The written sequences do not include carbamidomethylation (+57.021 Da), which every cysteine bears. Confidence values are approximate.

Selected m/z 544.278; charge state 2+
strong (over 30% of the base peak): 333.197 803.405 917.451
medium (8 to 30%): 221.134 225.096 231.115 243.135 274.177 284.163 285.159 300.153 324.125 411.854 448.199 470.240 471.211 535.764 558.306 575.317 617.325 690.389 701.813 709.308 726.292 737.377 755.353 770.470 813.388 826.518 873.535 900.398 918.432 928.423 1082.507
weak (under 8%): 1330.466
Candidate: GINWFHWK
Chance of being right: 0.99
Mods: none | Intensity explained: 38% | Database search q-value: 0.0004 | Residues whose order the peaks leave open: G1-I2, F5-H6, W7-K8
Fragment assignments: y2 = 333.20, y4 = 617.33, y5 = 803.41, y6 = 917.45, b3 = 285.16, parent-NH3 2+ = 535.76, internal NWF = 448.20

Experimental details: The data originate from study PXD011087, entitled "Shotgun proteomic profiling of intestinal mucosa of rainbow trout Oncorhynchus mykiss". Sample organism: Oncorhynchus mykiss. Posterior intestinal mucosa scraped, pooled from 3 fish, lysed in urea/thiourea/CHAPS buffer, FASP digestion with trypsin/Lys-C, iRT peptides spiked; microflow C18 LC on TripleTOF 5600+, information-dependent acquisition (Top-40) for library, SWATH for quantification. Sample conditions: material: posterior intestinal mucosa; treatment: mock exposure (sterile tryptic soya broth); time: 3 days post exposure; extract: FASP tryptic digest. Proteins were digested with trypsin. Spectra were acquired on TripleTOF 5600.